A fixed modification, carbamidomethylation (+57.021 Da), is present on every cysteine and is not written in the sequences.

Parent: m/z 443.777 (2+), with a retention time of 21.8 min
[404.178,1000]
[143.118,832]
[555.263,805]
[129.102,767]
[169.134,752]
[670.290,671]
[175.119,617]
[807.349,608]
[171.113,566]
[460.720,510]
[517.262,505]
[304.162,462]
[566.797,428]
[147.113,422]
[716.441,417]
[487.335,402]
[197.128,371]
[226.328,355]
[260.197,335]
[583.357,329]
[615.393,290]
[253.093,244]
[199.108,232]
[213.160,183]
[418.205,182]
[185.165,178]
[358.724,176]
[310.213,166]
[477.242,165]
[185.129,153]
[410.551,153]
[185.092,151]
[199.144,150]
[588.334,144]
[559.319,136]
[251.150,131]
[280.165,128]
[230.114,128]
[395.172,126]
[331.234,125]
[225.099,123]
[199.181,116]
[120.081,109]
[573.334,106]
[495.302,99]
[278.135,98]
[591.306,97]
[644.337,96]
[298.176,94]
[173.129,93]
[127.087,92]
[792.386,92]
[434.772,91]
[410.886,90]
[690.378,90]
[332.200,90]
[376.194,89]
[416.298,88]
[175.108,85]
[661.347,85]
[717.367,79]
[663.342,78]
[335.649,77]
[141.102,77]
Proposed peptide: GLTQALRK
P(correct): 99%
Lower-ranked matches: none close
Modifications: none | Chemical formula: C38H71N13O11 | Theoretical neutral mass: 885.5396 Da | Intensity explained: 24% | Backbone bonds with an ion: 5 of 7 | Organism: Rattus norvegicus | Neutral mass: 885.539 Da | Order not fixed by the main ion series: G1-L2, L6-R7
Ions assigned: {"y(1) +K": 147.113, "y(3) +LR": 416.298, "y(4) +A": 487.335, "y(5) +Q": 615.393, "y(6) +T": 716.441, "y(6)++": 358.724, "b(2) +GL": 171.113, "y(1)-H2O": 129.102, "a(2)": 143.118, "precursor-H2O++": 434.772}

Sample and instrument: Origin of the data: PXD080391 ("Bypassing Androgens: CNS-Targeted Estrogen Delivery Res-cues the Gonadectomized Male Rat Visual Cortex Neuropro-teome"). In terms of species, the sample is from Rattus norvegicus. Visual cortex homogenized in 8 M urea, reduced, alkylated, trypsin digested, C18 cleanup; nanoLC on PepMap Neo C18 with Orbitrap Exploris 480, positive mode, DDA (90 min gradient) and DIA (60 min, variable 8 m/z windows). Conditions of this sample: strain: Brown Norway; material: visual cortex. The sample was digested using trypsin. Analysis was carried out on Orbitrap Exploris 480.